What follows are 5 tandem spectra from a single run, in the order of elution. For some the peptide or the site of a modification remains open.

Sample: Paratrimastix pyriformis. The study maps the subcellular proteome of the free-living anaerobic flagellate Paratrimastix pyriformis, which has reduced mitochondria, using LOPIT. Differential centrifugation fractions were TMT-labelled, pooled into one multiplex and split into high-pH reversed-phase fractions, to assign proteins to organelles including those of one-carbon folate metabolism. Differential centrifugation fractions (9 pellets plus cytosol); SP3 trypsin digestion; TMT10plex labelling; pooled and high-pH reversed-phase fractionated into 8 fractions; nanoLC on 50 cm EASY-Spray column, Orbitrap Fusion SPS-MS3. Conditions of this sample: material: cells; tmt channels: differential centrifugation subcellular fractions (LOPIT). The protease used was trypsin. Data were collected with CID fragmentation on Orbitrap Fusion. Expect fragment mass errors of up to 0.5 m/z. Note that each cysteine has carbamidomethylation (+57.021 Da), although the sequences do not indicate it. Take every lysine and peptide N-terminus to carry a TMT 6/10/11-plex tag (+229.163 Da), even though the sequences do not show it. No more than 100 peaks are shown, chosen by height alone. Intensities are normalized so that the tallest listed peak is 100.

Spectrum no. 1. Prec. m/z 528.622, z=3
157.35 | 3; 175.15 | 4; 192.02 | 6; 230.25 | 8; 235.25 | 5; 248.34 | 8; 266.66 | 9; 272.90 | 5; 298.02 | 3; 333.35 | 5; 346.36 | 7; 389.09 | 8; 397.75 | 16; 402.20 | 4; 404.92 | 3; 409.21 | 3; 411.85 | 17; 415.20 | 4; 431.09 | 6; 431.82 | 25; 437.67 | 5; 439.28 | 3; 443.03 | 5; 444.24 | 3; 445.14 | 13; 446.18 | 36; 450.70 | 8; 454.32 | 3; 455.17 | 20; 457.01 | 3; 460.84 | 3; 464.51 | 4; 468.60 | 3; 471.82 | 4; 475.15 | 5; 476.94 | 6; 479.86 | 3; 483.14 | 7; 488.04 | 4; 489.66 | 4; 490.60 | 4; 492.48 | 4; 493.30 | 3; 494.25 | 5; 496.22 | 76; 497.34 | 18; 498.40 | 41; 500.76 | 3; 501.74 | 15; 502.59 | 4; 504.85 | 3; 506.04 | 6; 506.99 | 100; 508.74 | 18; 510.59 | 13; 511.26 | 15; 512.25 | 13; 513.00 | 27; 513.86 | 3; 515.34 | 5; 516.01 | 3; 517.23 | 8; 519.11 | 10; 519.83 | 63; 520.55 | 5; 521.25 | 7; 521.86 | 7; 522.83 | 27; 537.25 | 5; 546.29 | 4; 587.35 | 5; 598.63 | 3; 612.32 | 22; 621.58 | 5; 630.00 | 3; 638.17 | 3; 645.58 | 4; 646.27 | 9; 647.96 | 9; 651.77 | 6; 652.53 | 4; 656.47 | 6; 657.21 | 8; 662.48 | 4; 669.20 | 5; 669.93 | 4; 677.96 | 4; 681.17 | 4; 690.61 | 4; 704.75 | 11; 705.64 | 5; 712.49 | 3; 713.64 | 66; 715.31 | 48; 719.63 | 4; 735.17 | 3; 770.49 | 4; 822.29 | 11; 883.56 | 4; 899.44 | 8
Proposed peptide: unassigned

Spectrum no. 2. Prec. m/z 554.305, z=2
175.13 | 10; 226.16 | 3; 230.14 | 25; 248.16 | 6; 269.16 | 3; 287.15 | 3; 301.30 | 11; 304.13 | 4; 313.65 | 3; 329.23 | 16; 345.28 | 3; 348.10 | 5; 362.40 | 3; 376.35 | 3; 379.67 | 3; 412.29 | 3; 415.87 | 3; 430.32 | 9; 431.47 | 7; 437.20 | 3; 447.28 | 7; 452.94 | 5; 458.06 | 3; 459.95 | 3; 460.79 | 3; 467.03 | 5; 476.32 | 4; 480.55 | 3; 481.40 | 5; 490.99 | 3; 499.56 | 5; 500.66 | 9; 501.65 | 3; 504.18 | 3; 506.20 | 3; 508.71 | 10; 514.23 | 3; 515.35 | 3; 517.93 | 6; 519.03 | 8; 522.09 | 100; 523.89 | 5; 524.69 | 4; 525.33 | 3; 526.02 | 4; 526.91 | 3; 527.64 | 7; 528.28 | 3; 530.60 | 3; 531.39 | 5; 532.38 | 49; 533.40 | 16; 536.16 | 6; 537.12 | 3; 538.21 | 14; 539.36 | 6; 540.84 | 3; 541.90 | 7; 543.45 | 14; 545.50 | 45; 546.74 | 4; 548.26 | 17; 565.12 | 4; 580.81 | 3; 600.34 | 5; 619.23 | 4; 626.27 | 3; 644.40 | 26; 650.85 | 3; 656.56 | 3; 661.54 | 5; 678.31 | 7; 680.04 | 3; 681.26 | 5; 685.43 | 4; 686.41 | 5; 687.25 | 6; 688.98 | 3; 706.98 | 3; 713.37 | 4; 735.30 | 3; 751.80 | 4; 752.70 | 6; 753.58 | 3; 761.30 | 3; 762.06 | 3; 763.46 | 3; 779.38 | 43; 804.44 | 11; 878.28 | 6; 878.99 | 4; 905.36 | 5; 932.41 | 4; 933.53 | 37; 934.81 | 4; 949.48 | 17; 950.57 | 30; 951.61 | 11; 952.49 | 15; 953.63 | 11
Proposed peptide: VTLTCER
Est. probability: 0.85
PTMs: only the fixed ones
Marked peaks: y1 at 175.13, y2-NH3 at 287.15, a1 at 301.30, y2 at 304.13, b1 at 329.23, b2-H2O at 412.29, b2 at 430.32, a3 at 515.35, b3-H2O at 525.33, b3 at 543.45, precursor-H2O^2 at 545.50, y4-NH3 at 548.26, b4 at 644.40, y5 at 678.31, y6 at 779.38, b5 at 804.44, b6 at 933.53

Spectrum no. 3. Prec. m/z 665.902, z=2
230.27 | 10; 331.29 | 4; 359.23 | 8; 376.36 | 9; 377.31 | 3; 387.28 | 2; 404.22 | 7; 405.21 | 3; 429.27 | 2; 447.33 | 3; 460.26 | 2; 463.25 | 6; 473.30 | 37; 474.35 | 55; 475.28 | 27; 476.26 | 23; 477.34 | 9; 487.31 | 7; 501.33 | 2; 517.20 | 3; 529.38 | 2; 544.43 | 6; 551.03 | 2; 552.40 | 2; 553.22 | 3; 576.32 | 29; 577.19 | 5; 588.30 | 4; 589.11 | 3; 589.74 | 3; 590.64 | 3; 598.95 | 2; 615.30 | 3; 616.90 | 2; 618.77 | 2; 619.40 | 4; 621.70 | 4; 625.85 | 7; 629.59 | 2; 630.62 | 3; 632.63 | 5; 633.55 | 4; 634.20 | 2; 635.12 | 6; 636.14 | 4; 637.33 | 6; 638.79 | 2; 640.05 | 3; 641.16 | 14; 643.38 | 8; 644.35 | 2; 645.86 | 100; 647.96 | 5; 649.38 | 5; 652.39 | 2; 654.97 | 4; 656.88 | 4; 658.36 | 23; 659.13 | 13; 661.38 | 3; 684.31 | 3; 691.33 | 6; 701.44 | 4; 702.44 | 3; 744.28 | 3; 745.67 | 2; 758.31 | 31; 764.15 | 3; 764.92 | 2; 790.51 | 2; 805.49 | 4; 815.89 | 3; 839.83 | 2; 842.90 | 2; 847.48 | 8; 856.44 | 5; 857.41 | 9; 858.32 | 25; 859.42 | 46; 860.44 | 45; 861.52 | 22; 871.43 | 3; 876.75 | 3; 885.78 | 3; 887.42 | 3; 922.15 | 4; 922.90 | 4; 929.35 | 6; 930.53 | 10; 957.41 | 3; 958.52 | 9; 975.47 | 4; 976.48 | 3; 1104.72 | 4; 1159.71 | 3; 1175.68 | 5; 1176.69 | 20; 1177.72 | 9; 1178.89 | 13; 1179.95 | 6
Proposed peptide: no reliable match

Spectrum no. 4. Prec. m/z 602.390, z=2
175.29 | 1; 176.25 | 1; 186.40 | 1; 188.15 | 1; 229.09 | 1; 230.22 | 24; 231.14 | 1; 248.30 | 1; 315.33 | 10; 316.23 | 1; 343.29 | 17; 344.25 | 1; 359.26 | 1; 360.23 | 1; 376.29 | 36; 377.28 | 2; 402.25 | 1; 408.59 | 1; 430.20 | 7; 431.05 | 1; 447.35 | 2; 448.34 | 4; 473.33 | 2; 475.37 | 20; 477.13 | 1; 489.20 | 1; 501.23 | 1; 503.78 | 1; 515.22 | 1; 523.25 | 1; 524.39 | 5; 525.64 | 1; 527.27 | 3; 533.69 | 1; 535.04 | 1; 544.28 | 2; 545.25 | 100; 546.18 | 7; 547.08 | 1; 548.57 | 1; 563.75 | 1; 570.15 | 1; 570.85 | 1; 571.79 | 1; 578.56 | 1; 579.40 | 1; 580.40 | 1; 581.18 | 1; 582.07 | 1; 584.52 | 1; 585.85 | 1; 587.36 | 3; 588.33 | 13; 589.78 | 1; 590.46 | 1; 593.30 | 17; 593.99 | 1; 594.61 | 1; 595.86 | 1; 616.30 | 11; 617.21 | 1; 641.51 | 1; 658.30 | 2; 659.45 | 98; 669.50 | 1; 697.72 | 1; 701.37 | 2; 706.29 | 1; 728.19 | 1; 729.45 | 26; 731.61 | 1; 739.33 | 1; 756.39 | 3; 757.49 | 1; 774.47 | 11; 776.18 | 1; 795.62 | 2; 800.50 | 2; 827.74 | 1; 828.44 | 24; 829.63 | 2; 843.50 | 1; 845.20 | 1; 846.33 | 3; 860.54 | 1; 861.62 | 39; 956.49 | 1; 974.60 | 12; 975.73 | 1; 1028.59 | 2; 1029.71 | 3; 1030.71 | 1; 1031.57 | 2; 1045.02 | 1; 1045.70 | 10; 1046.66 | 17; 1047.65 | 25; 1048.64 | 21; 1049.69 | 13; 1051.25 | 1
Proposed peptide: unassigned

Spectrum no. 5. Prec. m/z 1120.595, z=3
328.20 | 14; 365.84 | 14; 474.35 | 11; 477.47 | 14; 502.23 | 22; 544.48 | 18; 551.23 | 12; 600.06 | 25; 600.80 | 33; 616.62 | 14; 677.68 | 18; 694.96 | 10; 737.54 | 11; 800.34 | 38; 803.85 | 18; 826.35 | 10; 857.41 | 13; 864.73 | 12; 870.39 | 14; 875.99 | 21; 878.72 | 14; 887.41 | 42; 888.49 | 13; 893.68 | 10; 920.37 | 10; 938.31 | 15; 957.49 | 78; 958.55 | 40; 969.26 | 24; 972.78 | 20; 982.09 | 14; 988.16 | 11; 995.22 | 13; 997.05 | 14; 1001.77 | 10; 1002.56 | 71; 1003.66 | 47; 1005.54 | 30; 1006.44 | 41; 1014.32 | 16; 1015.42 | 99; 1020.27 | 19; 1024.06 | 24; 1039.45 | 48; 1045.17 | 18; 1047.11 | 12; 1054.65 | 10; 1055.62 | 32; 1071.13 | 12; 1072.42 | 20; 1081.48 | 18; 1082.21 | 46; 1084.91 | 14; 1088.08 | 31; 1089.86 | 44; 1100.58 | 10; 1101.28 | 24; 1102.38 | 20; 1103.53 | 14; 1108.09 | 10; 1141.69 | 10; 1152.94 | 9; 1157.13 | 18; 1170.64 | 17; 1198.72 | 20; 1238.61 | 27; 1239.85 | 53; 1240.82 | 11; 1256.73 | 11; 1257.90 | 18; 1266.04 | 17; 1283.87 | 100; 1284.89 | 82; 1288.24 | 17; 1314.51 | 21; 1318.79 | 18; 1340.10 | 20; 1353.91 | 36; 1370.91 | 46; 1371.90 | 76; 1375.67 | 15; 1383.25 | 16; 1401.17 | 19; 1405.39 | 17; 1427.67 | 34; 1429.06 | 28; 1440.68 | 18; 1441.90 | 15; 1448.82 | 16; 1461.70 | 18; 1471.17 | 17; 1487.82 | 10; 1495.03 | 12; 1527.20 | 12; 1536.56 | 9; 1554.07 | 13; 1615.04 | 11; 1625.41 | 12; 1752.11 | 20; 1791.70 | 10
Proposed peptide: no reliable match